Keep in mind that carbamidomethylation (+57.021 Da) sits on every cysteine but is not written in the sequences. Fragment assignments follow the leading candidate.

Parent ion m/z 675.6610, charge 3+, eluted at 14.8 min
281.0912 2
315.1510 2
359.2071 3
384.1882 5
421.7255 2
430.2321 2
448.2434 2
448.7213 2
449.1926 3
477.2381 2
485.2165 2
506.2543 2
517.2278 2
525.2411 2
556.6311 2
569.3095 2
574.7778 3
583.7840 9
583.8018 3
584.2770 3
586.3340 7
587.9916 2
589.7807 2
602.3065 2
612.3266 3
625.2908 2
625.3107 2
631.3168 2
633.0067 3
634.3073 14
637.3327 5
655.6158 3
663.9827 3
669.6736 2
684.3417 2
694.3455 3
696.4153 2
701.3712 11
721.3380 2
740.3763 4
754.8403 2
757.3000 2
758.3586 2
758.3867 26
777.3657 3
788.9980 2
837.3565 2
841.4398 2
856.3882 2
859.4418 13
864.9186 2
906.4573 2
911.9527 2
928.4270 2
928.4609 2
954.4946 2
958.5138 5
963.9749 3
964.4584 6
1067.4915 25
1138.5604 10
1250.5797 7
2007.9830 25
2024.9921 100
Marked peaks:
359.2071 y3
586.3340 y5
701.3712 y6
758.3867 y7
859.4418 y8
958.5138 y9
694.3455 y13^2
384.1882 b7^2
1067.4915 b10
583.7840 b11^2
634.3073 b12^2
777.3657 b15^2
911.9527 b17^2
569.3095 y5-17
684.3417 y6-17
740.3763 y7-18
841.4398 y8-18
525.2411 b10-18^2
574.7778 b11-18^2
1250.5797 b12-17
625.2908 b12-18^2
669.6736 parent-18^3
2024.9921 parent
Best match: VAKDHSEQGDVTGDNIRPS (probable)
Mods: none | Calculated monoisotopic mass: 2023.9559 Da | Precursor mass error: +2.6 ppm | Share of listed intensity explained: 67% | Cleavages seen: 10 of 18 | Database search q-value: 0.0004 | Peptide ends: one end was not made by the enzyme | Residues whose order the peaks leave open: V1-S6, Q8-D10, P18-S19

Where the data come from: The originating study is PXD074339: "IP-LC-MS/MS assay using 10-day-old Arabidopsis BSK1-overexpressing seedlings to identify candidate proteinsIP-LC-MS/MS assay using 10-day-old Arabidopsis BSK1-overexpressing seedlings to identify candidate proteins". Material from Arabidopsis thaliana was analysed. Sample conditions: material: seedlings; time: 10 days; extract: anti-GFP immunoprecipitation. Proteins were proteolysed with trypsin. Instrument and fragmentation method: timsTOF Pro, CID.